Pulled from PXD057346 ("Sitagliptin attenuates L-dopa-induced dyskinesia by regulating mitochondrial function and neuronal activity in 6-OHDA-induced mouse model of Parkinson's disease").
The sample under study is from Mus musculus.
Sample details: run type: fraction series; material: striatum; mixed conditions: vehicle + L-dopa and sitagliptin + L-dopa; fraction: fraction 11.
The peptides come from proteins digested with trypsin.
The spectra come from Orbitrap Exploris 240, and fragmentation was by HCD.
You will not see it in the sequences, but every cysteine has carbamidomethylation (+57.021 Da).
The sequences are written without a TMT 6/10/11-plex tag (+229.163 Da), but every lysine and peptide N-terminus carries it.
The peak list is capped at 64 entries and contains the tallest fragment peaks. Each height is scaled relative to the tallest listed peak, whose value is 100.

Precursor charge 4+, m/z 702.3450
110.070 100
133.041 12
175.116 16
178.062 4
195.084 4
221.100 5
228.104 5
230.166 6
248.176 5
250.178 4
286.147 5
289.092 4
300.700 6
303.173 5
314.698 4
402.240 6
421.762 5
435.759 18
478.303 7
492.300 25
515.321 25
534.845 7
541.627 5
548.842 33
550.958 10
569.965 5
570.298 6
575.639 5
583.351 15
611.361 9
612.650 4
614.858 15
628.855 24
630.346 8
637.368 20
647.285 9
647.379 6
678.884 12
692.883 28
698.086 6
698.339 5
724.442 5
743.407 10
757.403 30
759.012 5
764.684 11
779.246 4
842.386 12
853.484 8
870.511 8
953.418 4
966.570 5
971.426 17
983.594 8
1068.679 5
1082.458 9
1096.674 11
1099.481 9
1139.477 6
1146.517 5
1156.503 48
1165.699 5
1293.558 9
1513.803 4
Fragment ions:
110.070  imm(H)
1156.503  y10
548.842  b7²⁺
757.403  b10²⁺
692.883  b9²⁺
515.321  y4
492.300  b6²⁺
628.855  b8²⁺
435.759  b5²⁺
971.426  y8
175.116  y1
133.041  imm(C(cam))
842.386  y7
1096.674  b7
764.684  b17³⁺
550.958  b11³⁺
611.361  b3-NH3
647.285  y11²⁺
1099.481  y9
1293.558  y11
1082.458  y9-NH3
870.511  b5
983.594  b6
630.346  y5
853.484  b5-NH3
570.298  b12³⁺ iso1
698.086  parent-NH3⁴⁺
402.240  y3
1139.477  y10-NH3
230.166  whole tag
303.173  y2
966.570  b6-NH3
1146.517  b17²⁺
286.147  y2-NH3
569.965  b12³⁺
724.442  b4-NH3
698.339  parent-NH3⁴⁺ iso1
1068.679  a7
289.092  internal CQ
953.418  y8-H2O
314.698  b3²⁺
195.084  internal HG
250.178  b2²⁺
1513.803  b10
612.650  b13³⁺
Best candidate: LREIELLCQEHGQEN(-17.03)DDLVQR
Conf.: more likely than not, 70%
Measured neutral mass: 2805.351 Da